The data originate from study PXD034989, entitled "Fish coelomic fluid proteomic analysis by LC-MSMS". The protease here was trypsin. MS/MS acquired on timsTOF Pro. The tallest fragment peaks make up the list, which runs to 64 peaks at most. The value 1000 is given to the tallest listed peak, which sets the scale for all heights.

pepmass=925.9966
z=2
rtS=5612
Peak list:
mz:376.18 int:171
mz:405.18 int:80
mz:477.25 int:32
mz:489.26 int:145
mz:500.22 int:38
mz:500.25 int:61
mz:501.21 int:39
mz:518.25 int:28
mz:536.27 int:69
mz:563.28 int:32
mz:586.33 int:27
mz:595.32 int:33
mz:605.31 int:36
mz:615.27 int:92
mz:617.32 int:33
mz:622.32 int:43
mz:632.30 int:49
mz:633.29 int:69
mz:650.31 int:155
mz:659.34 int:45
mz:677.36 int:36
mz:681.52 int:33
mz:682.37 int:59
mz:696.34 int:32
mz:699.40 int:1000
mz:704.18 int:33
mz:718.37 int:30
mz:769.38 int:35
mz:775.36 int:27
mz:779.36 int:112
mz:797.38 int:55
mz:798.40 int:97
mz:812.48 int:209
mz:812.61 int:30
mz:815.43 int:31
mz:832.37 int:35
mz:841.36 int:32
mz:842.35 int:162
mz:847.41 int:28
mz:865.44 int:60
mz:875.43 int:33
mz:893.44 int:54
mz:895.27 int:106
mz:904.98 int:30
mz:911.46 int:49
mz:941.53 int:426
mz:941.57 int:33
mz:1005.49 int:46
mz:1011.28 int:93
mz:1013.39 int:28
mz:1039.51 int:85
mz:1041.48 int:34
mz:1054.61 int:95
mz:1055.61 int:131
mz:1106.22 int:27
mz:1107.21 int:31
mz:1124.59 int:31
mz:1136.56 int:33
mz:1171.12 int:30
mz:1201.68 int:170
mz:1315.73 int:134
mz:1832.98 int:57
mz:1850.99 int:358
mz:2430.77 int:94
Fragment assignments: y3 +DNK 376.18, y4 +I 489.26, y6 +PI 699.40, y7 +I 812.48, y8 +E 941.53, y9 +I 1054.61, y10 +F 1201.68, y11 +N 1315.73, b5 536.27, b6 +N 650.31, b7 +F 797.38, b9 +IE 1039.51, y6-NH3 682.37, b4-H2O 405.18, b5-H2O 518.25, b6-H2O 632.30, b6-NH3 633.29, b8-NH3 893.44, a6 622.32, parent 1850.99
Top candidate: FSSTLNFIEIPIIDNK [almost certain]
Molecular formula: C86H135N19O26
Theoretical neutral mass: 1849.9826 Da
Precursor mass error: -2.1 ppm
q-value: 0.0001
Precursor neutral mass: 1849.979 Da
Residues whose order the peaks leave open: F1-L5, P11-I12, D14-K16